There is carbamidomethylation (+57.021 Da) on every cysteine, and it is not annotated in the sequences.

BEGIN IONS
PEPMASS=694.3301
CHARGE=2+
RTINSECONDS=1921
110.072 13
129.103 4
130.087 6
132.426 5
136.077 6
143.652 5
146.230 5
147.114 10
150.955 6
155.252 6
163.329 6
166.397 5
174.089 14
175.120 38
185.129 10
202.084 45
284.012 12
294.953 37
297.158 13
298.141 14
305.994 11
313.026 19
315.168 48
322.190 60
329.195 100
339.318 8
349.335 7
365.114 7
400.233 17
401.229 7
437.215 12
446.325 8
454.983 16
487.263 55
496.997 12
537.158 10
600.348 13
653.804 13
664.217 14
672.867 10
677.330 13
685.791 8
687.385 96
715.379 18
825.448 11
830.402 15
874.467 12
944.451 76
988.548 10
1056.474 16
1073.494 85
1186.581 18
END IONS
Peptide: NSLENDDLSAPGR, probability 99%
Formula: C55H90N18O24; Precursor mass error: +5.8 ppm; Cleavages seen: 10 of 12
Ions assigned:
174.089 a2
175.120 y1
202.084 b2
297.158 b3-H2O
298.141 b3-NH3
315.168 b3
329.195 y3
400.233 y4
487.263 y5
600.348 y6
715.379 y7
830.402 y8
944.451 y9
1056.474 y10-NH3
1073.494 y10
1186.581 y11

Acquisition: Biological source: Homo sapiens. Method used for fragmentation: HCD.